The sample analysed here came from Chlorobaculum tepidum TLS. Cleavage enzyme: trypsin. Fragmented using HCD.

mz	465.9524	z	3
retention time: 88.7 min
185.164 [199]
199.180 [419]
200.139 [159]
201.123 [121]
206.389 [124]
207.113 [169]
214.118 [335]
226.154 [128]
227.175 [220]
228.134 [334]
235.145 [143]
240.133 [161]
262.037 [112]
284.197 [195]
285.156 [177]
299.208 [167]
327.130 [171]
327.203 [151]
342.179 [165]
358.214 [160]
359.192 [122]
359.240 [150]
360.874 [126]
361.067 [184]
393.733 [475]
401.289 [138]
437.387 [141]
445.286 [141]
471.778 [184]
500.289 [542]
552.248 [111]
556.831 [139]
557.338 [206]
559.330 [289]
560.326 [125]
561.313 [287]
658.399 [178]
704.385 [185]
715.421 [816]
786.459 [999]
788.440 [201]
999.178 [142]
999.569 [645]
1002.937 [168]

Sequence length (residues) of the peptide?
Its length is 15 residues.

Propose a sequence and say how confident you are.
AVIIGGVAGVNAAKR (99%)

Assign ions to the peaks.
445.286,y4
559.330,y5
658.399,y6
715.421,y7
358.214,y7 2+
786.459,y8
393.733,y8 2+
471.778,y10 2+
999.569,y11
500.289,y11 2+
556.831,y12 2+
284.197,b3
199.180,int(II-CO)
200.139,int(AK)
214.118,int(VN)
227.175,int(II)
228.134,int(IGG)
285.156,int(VNA)
327.203,int(IGGV)
342.179,int(AGVN)

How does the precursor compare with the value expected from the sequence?
The calculated m/z equals 465.9525; accordingly, the error equals -0.3 ppm.

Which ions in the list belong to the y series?
y4, y5, y6, y7, y8, y10, y11 and y12.

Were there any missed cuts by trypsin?
Uncut after K14; total 1.